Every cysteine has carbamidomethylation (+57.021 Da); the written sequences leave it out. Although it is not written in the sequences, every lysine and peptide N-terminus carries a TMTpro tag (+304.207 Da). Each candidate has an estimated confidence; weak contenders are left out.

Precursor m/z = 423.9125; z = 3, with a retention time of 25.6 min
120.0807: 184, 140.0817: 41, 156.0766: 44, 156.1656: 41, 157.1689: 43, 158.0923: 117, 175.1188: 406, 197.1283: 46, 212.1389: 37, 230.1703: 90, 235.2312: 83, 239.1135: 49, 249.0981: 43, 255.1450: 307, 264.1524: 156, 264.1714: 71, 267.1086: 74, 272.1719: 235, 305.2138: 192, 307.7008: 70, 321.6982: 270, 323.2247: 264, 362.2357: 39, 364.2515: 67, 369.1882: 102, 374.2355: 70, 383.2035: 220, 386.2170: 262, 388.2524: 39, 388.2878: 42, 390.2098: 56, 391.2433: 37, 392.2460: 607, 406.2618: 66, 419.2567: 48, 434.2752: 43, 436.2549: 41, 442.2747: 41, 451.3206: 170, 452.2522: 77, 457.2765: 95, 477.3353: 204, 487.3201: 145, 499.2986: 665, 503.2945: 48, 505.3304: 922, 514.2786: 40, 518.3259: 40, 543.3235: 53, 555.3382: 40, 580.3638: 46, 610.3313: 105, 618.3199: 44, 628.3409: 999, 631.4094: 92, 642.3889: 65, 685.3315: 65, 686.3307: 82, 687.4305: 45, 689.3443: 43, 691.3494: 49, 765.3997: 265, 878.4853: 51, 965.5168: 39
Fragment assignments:
628.3409: y5
505.3304: b2
499.2986: y4
392.2460: b1
175.1188: y1
255.1450: y2-NH3
321.6982: b3++
765.3997: y6
386.2170: y3
272.1719: y2
383.2035: y6++
477.3353: a2
305.2138: intact tag
487.3201: b2-H2O
158.0923: y1-NH3
610.3313: y5-H2O
369.1882: y3-NH3
267.1086: int HE
364.2515: a1
642.3889: b3
878.4853: y7
239.1135: int HE-CO
249.0981: int HE-H2O
First choice: SLHELNPR - 0.99
Modified residues: only the fixed ones
Chemical formula: C49[13C]7H93N15[15N]2O16
Calculated monoisotopic mass: 1268.7162 Da
Mass error: -0.4 ppm
Cleavages seen: 7 of 7
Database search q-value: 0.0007
Protein: Queuosine 5'-phosphate N-glycosylase/hydrolase (QNG1, G3X8U3)
Organism: Mus musculus
Order taken from the database: none

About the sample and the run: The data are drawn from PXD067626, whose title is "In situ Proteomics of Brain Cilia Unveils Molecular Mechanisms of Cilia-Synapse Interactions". The material is from Mus musculus. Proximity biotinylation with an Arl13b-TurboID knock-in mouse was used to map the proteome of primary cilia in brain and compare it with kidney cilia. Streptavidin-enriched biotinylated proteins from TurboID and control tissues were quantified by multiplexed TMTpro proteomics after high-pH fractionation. Sample conditions: extract: streptavidin-enriched biotinylated proteins; fraction: fraction 10. Digest: trypsin. These are HCD spectra.